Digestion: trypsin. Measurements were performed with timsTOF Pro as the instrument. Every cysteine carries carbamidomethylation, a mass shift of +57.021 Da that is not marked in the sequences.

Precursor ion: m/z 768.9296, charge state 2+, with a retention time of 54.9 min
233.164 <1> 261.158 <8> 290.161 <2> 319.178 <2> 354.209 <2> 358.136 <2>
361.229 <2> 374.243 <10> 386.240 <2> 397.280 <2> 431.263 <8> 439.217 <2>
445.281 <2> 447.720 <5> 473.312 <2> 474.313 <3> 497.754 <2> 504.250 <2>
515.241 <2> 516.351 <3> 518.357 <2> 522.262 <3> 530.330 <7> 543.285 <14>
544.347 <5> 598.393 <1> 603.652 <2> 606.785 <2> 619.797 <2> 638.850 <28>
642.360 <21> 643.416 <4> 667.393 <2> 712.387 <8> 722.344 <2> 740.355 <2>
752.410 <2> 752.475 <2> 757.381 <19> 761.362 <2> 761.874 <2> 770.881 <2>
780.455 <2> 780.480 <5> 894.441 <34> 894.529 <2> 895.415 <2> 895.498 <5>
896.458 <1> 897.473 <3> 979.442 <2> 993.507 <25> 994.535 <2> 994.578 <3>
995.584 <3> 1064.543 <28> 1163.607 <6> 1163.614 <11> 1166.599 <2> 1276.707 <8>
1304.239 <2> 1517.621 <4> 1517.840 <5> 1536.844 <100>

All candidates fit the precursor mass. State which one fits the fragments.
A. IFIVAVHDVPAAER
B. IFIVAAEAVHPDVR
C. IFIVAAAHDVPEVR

Chosen: A (IFIVAVHDVPAAER). How many b and y ions does each candidate match? 19 for A, 10 for B and 10 for C.

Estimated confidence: 0.99
Interpreted peaks: {"a2": 233.164, "b2": 261.158, "b3": 374.243, "int. FIVA": 431.263, "y8-NH3 2+": 439.217, "y8 2+": 447.720, "b4": 473.312, "a5": 516.351, "y5": 543.285, "b5": 544.347, "y12 2+": 638.850, "y6": 642.360, "b6": 643.416, "y13 2+": 712.387, "y7-NH3": 740.355, "a7": 752.475, "y7": 757.381, "b7": 780.480, "y8": 894.441, "b8": 895.498, "y9": 993.507, "b9": 994.578, "b9 13C": 995.584, "y10": 1064.543, "y11": 1163.614, "y12": 1276.707, "precursor": 1536.844}